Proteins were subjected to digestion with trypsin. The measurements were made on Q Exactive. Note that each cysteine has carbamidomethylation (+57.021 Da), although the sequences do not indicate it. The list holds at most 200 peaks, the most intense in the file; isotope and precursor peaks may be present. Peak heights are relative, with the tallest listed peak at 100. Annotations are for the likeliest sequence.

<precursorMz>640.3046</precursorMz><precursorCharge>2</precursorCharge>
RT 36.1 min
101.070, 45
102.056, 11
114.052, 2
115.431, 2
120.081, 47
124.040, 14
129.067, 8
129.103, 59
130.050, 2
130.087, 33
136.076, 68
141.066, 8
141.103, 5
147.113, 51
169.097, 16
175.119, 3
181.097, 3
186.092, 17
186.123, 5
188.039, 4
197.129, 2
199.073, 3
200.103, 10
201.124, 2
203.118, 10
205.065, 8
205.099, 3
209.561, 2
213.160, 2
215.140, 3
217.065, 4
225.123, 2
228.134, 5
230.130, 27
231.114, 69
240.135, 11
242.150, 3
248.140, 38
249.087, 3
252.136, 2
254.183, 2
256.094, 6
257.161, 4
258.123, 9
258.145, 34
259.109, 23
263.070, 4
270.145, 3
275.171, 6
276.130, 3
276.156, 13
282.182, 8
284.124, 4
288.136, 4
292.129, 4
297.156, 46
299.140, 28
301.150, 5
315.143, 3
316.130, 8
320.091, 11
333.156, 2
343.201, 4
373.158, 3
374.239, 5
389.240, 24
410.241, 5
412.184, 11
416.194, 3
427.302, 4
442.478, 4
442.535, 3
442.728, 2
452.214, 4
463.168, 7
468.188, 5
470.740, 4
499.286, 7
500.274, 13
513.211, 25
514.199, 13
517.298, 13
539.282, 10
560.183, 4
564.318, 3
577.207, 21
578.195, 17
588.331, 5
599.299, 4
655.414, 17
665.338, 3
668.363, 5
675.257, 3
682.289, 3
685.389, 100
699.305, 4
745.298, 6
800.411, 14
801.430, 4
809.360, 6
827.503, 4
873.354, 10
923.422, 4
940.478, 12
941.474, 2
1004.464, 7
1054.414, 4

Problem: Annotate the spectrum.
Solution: y6 (685.389); y1-H2O (129.103); y1 (147.113); imm. F (120.081); int. PAQ (297.156); a1 (101.070); a2 (248.140); y2-H2O (258.145); y1-NH3 (130.087); y3 (389.240); b2-NH3 (259.109); b5-H2O (577.207); b5-NH3 (578.195); int. PA (169.097); y7 (800.411); y2 (276.156); y4-NH3 (500.274); y4 (517.298); y9-CH4SO (940.478); imm. E (102.056); int. GM[Oxidation]D (320.091); int. DPAQ (412.184); int. PAQLE (539.282); int. AQ (200.103); b8-H2O (873.354); b2-H2O (258.123); int. GM[Oxidation] (205.065); b3-NH3 (316.130); b9 (1004.464); b4-NH3 (463.168); y4-H2O (499.286); b7-H2O (745.298); y5 (588.331); int. PAQL (410.241); int. PA-CO (141.103); y6-NH3 (668.363); int. M[Oxidation]D (263.070); y6++ (343.201); int. DPA (284.124); int. FG (205.099); int. QL (242.150); b6-NH3 (675.257); b4-CH4SO (416.194); b2 (276.130); b3-H2O (315.143); b3 (333.156); y9-CH4SO iso1 (941.474)

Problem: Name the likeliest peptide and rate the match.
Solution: QFGM[Oxidation]DPAQLEK - 0.99

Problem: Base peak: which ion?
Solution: Peak at m/z 685.389, assigned y6: the last 6 residues (PAQLEK), charge 1+.

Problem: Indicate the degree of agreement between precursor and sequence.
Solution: The calculated value is m/z 640.3030, and the resulting error is +2.5 ppm.

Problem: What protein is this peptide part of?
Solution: Trigger factor (tig, A0AAE6M8H5, Treponema phagedenis), residues 337 to 347.